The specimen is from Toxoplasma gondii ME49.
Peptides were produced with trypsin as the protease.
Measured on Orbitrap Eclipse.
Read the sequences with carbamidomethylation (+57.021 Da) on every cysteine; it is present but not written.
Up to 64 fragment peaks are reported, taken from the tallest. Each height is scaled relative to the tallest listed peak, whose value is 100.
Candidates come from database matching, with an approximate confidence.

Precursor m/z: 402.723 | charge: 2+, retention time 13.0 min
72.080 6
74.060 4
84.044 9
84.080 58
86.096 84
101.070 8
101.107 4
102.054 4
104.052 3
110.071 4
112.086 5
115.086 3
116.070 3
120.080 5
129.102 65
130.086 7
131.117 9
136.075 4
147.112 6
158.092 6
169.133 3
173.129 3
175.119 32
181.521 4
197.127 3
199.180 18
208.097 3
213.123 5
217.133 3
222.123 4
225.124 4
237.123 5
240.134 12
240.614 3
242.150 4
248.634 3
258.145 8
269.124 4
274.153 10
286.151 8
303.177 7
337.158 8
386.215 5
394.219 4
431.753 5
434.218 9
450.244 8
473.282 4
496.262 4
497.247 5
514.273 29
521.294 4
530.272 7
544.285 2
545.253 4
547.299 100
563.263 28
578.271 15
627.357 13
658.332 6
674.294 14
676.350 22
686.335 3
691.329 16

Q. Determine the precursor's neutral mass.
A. Computed: 803.431 Da. Method: (m/z − 1.00728) × 2.

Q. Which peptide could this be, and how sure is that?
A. KEPFAGR
How sure: 99%

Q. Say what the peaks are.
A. [(175.119, "y(1)+"), (303.177, "y(3)+"), (450.244, "y(4)+"), (547.299, "y(5)+"), (274.153, "y(5)++"), (258.145, "b(2)+"), (158.092, "y(1)-NH3+"), (286.151, "y(3)-NH3+"), (530.272, "y(5)-NH3+"), (658.332, "y(6)-H2O+"), (240.134, "b(2)-H2O+"), (101.107, "a(1)+"), (84.044, "immonium E-H2O"), (84.080, "immonium K-NH3"), (102.054, "immonium E"), (112.086, "immonium R-NH3"), (120.080, "immonium F")]